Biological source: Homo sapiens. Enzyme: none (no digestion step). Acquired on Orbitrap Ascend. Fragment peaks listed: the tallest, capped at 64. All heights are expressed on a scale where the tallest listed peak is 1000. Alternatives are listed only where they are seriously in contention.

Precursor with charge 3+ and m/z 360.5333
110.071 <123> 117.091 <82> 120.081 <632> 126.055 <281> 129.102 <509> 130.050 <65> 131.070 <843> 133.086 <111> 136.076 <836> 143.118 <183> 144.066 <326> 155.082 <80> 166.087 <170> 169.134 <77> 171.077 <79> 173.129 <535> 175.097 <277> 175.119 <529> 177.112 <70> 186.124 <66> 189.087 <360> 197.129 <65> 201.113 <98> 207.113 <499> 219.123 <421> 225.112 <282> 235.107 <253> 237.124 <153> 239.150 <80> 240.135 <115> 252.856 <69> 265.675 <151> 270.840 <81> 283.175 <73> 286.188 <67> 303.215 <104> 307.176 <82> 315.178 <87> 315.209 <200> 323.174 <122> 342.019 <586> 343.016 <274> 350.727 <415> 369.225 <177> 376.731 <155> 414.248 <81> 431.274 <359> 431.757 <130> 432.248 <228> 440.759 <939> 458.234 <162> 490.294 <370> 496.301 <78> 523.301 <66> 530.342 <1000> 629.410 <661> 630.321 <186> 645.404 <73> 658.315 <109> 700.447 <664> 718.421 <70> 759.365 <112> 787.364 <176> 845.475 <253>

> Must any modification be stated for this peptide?
No, none to report.

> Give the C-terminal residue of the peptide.
The residue is arginine (R).

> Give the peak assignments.
175.119	y1
303.215	y2
431.274	y3
530.342	y4
265.675	y4^2
629.410	y5
315.209	y5^2
700.447	y6
350.727	y6^2
286.188	y2-NH3
414.248	y3-NH3
759.365	b7-H2O
189.087	a2
136.076	imm Y

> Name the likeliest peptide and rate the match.
DTYAVVQKR
Certainty: 0.99